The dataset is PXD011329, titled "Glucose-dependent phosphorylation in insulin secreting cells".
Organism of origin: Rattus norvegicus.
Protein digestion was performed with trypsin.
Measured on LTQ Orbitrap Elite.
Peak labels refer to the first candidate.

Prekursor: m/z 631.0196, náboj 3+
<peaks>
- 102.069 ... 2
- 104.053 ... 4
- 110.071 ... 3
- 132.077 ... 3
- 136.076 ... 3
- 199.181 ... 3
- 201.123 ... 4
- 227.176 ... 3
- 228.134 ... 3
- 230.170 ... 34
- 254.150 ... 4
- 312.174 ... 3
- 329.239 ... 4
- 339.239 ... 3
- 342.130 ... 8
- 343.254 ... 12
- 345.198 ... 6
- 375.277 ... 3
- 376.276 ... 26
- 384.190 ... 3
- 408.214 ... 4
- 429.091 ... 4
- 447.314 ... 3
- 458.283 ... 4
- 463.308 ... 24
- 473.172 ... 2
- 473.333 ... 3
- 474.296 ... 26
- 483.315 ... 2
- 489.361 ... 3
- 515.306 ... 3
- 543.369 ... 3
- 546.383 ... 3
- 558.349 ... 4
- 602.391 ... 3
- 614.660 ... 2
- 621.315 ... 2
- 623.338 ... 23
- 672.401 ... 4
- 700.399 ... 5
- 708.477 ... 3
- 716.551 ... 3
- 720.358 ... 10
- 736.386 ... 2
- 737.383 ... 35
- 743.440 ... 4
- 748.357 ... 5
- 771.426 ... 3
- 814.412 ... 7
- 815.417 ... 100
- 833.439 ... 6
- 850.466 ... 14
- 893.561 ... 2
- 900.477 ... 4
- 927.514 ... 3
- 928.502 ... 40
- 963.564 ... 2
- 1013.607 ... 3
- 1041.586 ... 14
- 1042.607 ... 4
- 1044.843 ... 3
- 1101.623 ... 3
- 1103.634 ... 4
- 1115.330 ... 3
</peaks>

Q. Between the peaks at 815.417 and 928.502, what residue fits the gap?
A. Here the gap is 113.085, a match for leucine or isoleucine (L/I) with its residue mass of 113.084.

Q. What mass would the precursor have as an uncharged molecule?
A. Multiplying (m/z − 1.00728) by 3 gives a neutral mass of 1890.037 Da.

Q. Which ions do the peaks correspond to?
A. 104.053 = immonium M, 199.181 = int(II-CO), 227.176 = int(II), 228.134 = int(IN), 230.170 = intact tag, 312.174 = y3++, 342.130 = int(PED), 343.254 = b1, 376.276 = y1, 463.308 = y2, 473.172 = int(MPED), 474.296 = b2, 623.338 = y3, 720.358 = y4-NH3, 737.383 = y4, 815.417 = b5, 833.439 = y5-NH3, 850.466 = y5, 928.502 = b6, 1041.586 = b7

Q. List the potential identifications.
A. (tmt)-IMPEDIIINC(cam)SK(tmt)
Estimated probability: 99%

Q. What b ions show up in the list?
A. b1, b2, b5, b6 and b7.

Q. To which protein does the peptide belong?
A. DNA topoisomerase 1 (Top1, Q9WUL0), residues 379 to 390; it is shared, with other genes numbering 1.